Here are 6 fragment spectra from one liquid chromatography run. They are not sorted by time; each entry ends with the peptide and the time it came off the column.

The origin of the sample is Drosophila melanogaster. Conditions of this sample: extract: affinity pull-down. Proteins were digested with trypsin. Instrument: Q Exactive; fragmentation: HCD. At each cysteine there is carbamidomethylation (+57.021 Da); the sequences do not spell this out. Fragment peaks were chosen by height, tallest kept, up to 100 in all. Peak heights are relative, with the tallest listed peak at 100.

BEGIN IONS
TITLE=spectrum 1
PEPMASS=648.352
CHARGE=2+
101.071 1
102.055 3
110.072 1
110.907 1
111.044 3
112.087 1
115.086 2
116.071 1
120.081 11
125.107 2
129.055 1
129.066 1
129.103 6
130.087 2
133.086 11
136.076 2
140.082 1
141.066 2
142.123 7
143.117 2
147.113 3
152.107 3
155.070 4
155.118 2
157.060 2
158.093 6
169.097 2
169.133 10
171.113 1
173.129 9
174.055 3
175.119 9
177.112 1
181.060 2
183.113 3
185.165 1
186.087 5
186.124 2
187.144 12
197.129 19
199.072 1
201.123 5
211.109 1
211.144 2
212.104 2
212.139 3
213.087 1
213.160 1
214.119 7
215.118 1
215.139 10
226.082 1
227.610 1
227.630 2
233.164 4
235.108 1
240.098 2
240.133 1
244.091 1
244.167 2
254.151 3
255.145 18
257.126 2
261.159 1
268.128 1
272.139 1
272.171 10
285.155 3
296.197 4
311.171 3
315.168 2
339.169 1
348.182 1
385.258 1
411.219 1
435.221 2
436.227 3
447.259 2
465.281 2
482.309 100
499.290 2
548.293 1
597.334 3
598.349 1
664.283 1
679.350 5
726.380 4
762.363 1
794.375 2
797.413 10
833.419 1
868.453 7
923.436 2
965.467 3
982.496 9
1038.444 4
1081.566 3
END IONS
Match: LTVNAAEDPLPR (prob. 0.99)
Matched peaks: immonium E 102.06, immonium R-NH3 112.09, y(1)-NH3 158.09, internal TV-CO 173.13, y(1) 175.12, internal TV-H2O 183.11, internal NA 186.09, internal VN-CO 186.12, a(2) 187.14, b(2)-H2O 197.13, internal TV 201.12, internal PL 211.14, internal DP 213.09, internal VN 214.12, b(2) 215.14, y(2)-NH3 255.15, internal NAA 257.13, y(2) 272.17, internal VNA 285.16, b(3)-H2O 296.20, internal TVN 315.17, y(3) 385.26, b(4)-NH3 411.22, y(4)-NH3 465.28, y(4) 482.31, b(5) 499.29, y(5) 597.33, y(6) 726.38, y(7) 797.41, y(8) 868.45, y(9)-NH3 965.47, y(9) 982.50, y(10) 1081.57
Recorded at 43.0 min

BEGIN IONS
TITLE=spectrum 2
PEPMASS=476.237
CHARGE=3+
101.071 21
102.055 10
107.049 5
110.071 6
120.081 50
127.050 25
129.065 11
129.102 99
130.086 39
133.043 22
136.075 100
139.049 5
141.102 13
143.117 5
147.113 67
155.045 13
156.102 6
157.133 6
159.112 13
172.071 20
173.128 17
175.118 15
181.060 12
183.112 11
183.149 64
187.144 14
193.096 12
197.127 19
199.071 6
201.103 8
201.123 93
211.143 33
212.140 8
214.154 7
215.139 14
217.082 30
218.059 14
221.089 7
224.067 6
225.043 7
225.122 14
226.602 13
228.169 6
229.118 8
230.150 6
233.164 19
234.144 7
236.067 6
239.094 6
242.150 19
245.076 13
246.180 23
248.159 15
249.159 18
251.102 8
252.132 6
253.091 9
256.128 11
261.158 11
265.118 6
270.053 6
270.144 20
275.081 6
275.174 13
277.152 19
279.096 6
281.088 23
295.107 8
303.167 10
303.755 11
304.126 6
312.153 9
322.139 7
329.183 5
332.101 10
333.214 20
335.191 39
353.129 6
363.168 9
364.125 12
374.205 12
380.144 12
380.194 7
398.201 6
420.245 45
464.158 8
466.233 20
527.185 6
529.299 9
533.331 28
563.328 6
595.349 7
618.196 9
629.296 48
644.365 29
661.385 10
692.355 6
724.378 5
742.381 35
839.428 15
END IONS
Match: GNCGYTLQLSSVK (prob. 0.99)
Matched peaks: immonium Q 101.07, y(1)-H2O 129.10, y(1)-NH3 130.09, immonium C(cam) 133.04, immonium Y 136.08, y(1) 147.11, b(2)-NH3 155.05, b(2) 172.07, y(2)-H2O 228.17, y(2) 246.18, internal GYT-H2O 304.13, internal GYT 322.14, internal QLS 329.18, b(3) 332.10, y(3) 333.21, y(4) 420.25, y(5) 533.33, y(6)-NH3 644.37, y(6) 661.39
Recorded at 44.2 min

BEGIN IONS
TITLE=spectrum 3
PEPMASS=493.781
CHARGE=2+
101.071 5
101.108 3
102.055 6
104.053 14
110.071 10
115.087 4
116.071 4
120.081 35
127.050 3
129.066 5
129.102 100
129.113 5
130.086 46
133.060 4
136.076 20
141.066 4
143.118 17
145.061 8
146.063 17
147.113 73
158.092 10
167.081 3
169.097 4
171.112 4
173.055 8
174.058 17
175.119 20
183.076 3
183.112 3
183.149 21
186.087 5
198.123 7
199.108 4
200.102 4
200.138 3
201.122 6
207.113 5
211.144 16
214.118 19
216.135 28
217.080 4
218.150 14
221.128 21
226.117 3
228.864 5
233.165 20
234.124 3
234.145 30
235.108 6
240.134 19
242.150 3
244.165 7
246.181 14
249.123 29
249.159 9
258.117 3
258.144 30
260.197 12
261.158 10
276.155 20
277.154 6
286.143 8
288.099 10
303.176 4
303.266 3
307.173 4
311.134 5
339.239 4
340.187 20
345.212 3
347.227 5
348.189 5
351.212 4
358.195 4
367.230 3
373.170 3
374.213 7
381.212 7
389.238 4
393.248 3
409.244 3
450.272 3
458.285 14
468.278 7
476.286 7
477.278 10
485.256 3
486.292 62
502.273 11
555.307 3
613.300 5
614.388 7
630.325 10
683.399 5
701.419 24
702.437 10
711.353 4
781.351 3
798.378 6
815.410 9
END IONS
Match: DGISKPIEK (prob. 0.99)
Matched peaks: immonium K 101.11, immonium E 102.06, y(1)-H2O 129.10, y(1)-NH3 130.09, a(2) 145.06, y(1) 147.11, b(2) 173.06, a(3) 258.14, y(2) 276.16, b(3) 286.14, internal KPI 339.24, internal PIE 340.19, y(6)++ 351.21, b(4) 373.17, y(3) 389.24, y(4)-H2O 468.28, y(4) 486.29, y(5) 614.39, y(6) 701.42
Recorded at 17.1 min

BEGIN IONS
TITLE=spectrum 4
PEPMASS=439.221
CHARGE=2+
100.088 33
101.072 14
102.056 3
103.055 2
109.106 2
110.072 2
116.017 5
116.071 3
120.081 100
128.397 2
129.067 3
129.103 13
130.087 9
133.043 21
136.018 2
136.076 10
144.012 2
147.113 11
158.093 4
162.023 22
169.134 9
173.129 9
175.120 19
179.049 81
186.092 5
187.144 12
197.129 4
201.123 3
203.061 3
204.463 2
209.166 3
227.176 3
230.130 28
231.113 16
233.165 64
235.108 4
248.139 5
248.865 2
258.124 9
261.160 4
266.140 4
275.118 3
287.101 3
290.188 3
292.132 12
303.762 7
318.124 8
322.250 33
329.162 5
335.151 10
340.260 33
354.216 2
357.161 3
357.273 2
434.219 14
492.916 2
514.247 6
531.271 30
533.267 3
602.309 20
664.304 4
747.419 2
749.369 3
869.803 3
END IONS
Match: QFAPVCR (prob. 0.99)
Matched peaks: a(1) 101.07, immonium F 120.08, immonium C(cam) 133.04, y(1)-NH3 158.09, y(1) 175.12, a(2) 248.14, b(2)-H2O 258.12, y(4)++ 266.14, y(2)-NH3 318.12, b(3)-H2O 329.16, y(2) 335.15, internal PVC 357.16, y(3) 434.22, y(4)-NH3 514.25, y(4) 531.27, y(5) 602.31
Recorded at 28.7 min

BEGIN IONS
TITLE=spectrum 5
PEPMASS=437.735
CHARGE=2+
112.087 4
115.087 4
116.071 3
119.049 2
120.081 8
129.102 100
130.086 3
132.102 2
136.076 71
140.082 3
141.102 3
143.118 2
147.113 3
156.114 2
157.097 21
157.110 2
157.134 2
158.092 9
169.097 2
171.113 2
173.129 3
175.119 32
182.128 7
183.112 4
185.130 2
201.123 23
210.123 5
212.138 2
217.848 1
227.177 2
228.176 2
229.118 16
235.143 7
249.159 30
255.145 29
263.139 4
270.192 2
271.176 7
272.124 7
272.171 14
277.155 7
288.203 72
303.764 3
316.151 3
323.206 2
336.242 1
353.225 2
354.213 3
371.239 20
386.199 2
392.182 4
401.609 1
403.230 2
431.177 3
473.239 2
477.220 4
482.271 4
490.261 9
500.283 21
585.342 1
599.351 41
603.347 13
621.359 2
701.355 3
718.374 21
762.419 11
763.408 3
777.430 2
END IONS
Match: GVDLSDLR (prob. 0.99)
Matched peaks: immonium R-NH3 112.09, a(2) 129.10, b(2) 157.10, y(1)-H2O 157.11, y(1)-NH3 158.09, internal LS-CO 173.13, y(1) 175.12, internal LS-H2O 183.11, internal LS 201.12, internal DL 229.12, y(2)-H2O 270.19, y(2)-NH3 271.18, b(3) 272.12, y(2) 288.20, internal DLS 316.15, y(3)-NH3 386.20, y(3) 403.23, internal DLSD 431.18, y(4)-NH3 473.24, y(4) 490.26, y(5)-H2O 585.34, y(5) 603.35, y(6) 718.37
Recorded at 42.6 min

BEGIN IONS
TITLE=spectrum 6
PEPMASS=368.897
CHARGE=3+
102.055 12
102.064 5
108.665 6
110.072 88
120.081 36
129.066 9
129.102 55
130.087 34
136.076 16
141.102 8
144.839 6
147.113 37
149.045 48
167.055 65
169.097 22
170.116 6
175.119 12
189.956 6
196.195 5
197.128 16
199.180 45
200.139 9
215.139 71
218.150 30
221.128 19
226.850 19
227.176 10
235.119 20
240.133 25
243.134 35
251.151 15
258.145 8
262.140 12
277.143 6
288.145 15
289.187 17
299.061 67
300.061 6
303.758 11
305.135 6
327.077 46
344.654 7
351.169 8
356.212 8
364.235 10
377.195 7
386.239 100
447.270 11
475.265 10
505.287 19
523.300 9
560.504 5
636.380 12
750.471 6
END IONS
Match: LLEIIHPAAK (prob. 0.99)
Matched peaks: immonium E 102.06, immonium H 110.07, y(1)-H2O 129.10, y(1)-NH3 130.09, y(1) 147.11, a(2) 199.18, y(2)-H2O 200.14, y(2) 218.15, b(2) 227.18, internal PAA 240.13, y(3) 289.19, b(3) 356.21, internal IIH 364.24, internal HPAA 377.20, y(4) 386.24, y(5) 523.30, y(6) 636.38
Recorded at 46.4 min